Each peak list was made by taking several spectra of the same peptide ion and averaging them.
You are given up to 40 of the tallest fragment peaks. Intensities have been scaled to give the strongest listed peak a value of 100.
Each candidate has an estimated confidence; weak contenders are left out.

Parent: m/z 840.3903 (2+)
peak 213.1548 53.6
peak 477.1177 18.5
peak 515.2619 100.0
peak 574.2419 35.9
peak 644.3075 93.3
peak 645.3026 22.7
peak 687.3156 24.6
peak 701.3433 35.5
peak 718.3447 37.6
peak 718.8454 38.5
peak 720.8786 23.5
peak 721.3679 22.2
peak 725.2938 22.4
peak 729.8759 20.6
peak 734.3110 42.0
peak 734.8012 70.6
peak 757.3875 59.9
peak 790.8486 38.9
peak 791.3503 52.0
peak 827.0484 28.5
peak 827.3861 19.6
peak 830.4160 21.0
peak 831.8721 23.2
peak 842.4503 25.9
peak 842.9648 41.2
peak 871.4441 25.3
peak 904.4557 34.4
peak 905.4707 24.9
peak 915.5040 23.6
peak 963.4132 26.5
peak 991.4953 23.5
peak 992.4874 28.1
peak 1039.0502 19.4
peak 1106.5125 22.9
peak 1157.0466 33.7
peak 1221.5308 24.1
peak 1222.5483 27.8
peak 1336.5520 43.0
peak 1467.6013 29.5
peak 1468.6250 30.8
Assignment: VLMDDDSFLEGWPR (confidence 99%)
Modified residues: none | Calculated monoisotopic mass: 1678.7661 Da | Matched intensity: 66% | Bonds covered: 11 of 13
Explained peaks: y4 (515.2619); y5 (644.3075); y6 (757.3875); y7 (904.4557); y8 (991.4953); y9 (1106.5125); y10 (1221.5308); y11 (1336.5520); y12 (1467.6013); y12²⁺ (734.3110); y13²⁺ (790.8486); b2 (213.1548); b5 (574.2419); b11 (1222.5483); y12-H2O²⁺ (725.2938); parent-NH3²⁺ (831.8721); int. MDDD (477.1177); y5 iso1 (645.3026); y12²⁺ iso1 (734.8012); y13²⁺ iso1 (791.3503); y7 iso1 (905.4707); y8 iso1 (992.4874); y12 iso1 (1468.6250)

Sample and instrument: The analysed material came from Zea mays. Fragmentation | CID.